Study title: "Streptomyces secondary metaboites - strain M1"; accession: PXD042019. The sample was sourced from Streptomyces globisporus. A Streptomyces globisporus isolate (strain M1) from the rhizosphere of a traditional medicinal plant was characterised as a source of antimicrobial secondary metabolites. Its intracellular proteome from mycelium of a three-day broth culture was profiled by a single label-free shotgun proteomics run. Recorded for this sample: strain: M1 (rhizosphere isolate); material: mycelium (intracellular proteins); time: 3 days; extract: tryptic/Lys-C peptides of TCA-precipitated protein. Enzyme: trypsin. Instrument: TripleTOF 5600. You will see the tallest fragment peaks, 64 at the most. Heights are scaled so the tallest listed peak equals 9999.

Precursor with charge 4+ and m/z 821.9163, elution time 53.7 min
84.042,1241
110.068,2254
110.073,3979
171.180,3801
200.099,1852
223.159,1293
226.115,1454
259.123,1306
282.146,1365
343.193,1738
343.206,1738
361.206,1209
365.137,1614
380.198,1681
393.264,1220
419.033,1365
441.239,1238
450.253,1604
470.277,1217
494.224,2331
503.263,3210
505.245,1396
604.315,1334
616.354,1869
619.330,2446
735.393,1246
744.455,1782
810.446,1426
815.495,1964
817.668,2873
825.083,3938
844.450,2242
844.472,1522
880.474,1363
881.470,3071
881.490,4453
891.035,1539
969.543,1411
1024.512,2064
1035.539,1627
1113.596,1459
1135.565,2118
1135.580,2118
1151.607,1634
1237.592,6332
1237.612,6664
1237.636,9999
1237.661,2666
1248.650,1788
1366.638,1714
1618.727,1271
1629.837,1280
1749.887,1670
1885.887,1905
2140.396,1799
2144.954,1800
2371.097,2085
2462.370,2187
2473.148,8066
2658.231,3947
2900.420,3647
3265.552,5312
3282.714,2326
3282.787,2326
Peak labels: 110.073: imm H | 200.099: b2 | 441.239: y7++ | 503.263: y4 | 616.354: y5 | 817.668: p-NH3++++ | 825.083: y23+++ | 881.470: y7 | 1024.512: b19++ | 1237.612: y11 | 1366.638: y12 | 1749.887: y16
Leading candidate: QAALNQWTEATLAHLQAAEPGSDHQLAWAR
Estimated confidence: strong, 90%
Elemental formula: C144H218N44O45 | Monoisotopic mass: 3283.6123 Da | Matched intensity: 22% | Cleavages seen: 8 of 29 | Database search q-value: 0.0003 | Source protein: Aminopeptidase N (SGL43_01584, A0ABN8UW86) | Taxon: Streptomyces globisporus | Stretches of unproven order: Q1-A2, A3-W7, T8-H14, L15-A18, P20-D23, H24-Q25, A27-R30